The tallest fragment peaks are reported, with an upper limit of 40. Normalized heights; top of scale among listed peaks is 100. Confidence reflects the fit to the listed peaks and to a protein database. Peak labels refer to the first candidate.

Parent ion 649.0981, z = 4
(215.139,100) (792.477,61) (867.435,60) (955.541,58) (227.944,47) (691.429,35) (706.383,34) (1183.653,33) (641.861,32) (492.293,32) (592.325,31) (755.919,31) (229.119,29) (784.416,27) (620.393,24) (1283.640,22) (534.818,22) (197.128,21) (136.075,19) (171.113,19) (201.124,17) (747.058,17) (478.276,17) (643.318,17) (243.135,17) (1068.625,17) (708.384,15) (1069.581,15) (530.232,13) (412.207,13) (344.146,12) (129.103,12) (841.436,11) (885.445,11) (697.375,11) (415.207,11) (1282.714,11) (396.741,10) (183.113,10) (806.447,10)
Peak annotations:
492.293,y4
620.393,y5
691.429,y6
792.477,y7
396.741,y7^2
955.541,y8
478.276,y8^2
1068.625,y9
534.818,y9^2
1183.653,y10
592.325,y10^2
1282.714,y11
641.861,y11^2
706.383,y12^2
755.919,y13^2
806.447,y14^2
708.384,y19^3
784.416,y21^3
243.135,b2
885.445,b8
697.375,y12-18^2
867.435,b8-18
215.139,a2
171.113,internal-GL
183.113,internal-TV-18
201.124,internal-TV
229.119,internal-LD
344.146,internal-EVD
415.207,internal-SRGN
136.075,imm(Y)
Leading candidate: EILDSRGNPTVEVDLYTAKGLFR (confidence 99%)
Modified residues: none | Molecular formula: C115H185N31O37 | Calculated monoisotopic mass: 2592.3548 Da | Share of listed intensity explained: 81% | Cleavages seen: 14 of 22 | Neutral mass: 2592.363 Da

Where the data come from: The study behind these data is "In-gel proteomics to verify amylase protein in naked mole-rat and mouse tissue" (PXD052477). Species in the dataset: Mus musculus and Heterocephalus glaber. Recorded for this sample: extract: in-gel tryptic digest. Protein cleavage by trypsin. Instrument = Orbitrap Exploris 480; fragmentation = HCD.